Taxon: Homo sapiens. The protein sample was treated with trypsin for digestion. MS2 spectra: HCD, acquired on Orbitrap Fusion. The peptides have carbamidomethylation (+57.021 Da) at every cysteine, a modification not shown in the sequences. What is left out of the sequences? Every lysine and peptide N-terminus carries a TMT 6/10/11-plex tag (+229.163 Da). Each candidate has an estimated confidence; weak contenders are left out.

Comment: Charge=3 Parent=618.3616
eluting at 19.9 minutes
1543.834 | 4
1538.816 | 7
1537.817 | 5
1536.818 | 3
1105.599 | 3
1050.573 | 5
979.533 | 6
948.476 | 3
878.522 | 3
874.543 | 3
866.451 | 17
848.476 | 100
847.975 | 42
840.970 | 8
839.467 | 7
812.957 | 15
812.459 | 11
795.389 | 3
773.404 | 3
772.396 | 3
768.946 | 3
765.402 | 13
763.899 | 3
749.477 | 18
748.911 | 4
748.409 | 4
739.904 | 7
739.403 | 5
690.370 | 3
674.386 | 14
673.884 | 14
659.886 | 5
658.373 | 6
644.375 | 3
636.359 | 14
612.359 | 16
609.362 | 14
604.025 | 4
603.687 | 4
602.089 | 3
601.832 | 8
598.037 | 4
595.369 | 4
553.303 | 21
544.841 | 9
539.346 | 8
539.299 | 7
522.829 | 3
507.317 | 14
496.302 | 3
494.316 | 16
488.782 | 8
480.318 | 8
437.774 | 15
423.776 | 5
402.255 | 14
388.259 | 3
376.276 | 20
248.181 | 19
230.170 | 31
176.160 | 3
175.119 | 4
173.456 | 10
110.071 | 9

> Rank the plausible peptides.
  SKEALTEEMK	near certain

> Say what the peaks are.
cleaved tag = 230.170, y1 = 376.276, b3(2+) = 402.255, b4(2+) = 437.774, b5(2+) = 494.316, y2 = 507.317, b6(2+) = 544.841, b7(2+) = 609.362, p-H2O(3+) = 612.359, y3 = 636.359, b8(2+) = 673.884, b8(2+) isotope = 674.386, b9(2+) = 739.403, b9(2+) isotope = 739.904, y4 = 765.402, y9(2+) = 768.946, y5 = 866.451, b4 = 874.543, y6 = 979.533, y7 = 1050.573

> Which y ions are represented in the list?
y1, y2, y3, y4, y5, y6, y7 and y9.